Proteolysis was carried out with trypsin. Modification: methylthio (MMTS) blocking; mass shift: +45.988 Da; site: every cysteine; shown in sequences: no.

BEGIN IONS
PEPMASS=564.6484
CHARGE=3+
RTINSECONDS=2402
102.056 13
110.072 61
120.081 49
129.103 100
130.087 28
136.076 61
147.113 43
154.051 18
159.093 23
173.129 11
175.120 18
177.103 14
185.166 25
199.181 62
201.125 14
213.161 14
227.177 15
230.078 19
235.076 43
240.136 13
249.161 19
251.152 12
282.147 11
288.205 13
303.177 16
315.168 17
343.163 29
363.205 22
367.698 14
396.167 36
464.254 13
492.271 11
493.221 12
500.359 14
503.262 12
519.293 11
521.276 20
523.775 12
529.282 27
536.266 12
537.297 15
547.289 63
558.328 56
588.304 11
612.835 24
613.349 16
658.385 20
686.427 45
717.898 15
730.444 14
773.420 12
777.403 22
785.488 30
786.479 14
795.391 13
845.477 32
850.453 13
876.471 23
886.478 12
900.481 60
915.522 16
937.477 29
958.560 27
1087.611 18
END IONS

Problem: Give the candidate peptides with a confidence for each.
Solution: KEPIHEIDTELVLR
Conf.: almost certain, 99%

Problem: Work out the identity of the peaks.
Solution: 102.056 = Imm-E; 110.072 = Imm-H; 175.120 = y1+; 240.136 = b2-H2O+; 288.205 = y2+; 303.177 = b5++; 367.698 = b6++; 500.359 = y4+; 588.304 = b5-NH3+; 612.835 = y10++; 717.898 = y12++; 730.444 = y6+; 773.420 = y13-H2O++; 845.477 = y7+; 958.560 = y8+; 1087.611 = y9+